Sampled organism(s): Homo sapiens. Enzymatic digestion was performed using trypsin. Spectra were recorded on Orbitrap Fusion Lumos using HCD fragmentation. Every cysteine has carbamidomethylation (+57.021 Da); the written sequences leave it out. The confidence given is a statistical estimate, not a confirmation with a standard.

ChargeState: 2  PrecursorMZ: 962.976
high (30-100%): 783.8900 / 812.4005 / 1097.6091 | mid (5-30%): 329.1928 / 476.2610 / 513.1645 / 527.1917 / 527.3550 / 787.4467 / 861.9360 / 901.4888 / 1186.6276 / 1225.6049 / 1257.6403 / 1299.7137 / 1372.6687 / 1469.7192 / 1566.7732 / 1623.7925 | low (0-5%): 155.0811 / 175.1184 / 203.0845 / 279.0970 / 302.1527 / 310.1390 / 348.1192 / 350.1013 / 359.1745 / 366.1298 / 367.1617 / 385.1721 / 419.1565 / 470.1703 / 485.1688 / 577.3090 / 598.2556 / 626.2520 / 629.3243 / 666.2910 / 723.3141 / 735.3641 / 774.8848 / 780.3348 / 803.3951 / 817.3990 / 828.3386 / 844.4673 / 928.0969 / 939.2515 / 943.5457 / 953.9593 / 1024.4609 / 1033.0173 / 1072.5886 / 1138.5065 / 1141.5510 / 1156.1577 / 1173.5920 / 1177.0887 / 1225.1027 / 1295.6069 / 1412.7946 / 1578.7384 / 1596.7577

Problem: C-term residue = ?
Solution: Arginine (R)

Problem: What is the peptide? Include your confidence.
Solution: MAVGPPDCPVGGPLTFPGR
Assignment confidence: 99%
Other candidates: n/a

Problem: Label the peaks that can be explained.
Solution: 155.0811 = internal GP, 175.1184 = y1+, 203.0845 = b2+, 302.1527 = b3+, 310.1390 = internal PPD, 329.1928 = y3+, 359.1745 = b4+, 367.1617 = internal GPPD, 470.1703 = internal PPDC, 476.2610 = y4+, 577.3090 = y5+, 629.3243 = y12++, 666.2910 = internal PPDCPV, 735.3641 = y14++, 774.8848 = y15-H2O++, 783.8900 = y15++, 787.4467 = y7+, 803.3951 = y16-H2O++, 812.4005 = y16++, 828.3386 = b8+, 844.4673 = y8+, 861.9360 = y17++, 901.4888 = y9+, 953.9593 = prec-H2O++, 1024.4609 = b10+, 1097.6091 = y11+, 1138.5065 = b12+, 1257.6403 = y12+, 1372.6687 = y13+, 1469.7192 = y14+, 1566.7732 = y15+, 1578.7384 = b16-H2O+, 1596.7577 = b16+, 1623.7925 = y16+

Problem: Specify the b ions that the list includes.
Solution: b2, b3, b4, b8, b10, b12 and b16.